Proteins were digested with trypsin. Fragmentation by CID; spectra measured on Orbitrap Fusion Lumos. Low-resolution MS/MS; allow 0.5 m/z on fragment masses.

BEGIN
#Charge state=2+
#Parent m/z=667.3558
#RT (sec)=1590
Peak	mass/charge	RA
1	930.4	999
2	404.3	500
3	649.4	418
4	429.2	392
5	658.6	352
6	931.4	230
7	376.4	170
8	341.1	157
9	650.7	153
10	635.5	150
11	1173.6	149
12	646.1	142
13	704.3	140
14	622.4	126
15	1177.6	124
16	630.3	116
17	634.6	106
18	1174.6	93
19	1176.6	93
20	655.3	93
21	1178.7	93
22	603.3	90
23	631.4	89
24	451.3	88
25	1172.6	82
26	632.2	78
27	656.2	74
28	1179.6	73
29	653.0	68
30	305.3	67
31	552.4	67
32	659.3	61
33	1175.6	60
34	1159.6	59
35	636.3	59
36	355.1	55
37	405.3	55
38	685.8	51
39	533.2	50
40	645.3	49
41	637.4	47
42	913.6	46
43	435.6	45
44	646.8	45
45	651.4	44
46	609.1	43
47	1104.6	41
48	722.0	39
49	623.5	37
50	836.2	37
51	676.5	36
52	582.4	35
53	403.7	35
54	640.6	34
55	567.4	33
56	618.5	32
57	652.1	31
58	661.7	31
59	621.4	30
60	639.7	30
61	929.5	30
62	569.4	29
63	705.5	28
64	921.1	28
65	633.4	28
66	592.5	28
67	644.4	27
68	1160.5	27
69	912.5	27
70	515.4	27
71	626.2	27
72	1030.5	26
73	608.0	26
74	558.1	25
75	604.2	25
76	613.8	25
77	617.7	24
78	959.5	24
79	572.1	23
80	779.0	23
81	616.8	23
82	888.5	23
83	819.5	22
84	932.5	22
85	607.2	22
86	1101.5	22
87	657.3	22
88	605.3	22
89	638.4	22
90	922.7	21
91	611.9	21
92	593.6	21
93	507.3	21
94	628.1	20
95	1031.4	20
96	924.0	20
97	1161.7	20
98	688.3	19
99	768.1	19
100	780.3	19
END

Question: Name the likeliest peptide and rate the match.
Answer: (+304.21)-VPEGNSAAER
Est. probability: 0.98

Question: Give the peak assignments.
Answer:
- 533.2: y5
- 704.3: y7
- 930.4: y9
- 404.3: b1
- 630.3: b3
- 888.5: b6
- 959.5: b7
- 1030.5: b8
- 1159.6: b9
- 429.2: y4-NH3
- 912.5: y9-H2O
- 376.4: a1
- 658.6: precursor-H2O++
- 405.3: b1 iso1
- 705.5: y7 iso1
- 931.4: y9 iso1
- 1031.4: b8 iso1
- 1160.5: b9 iso1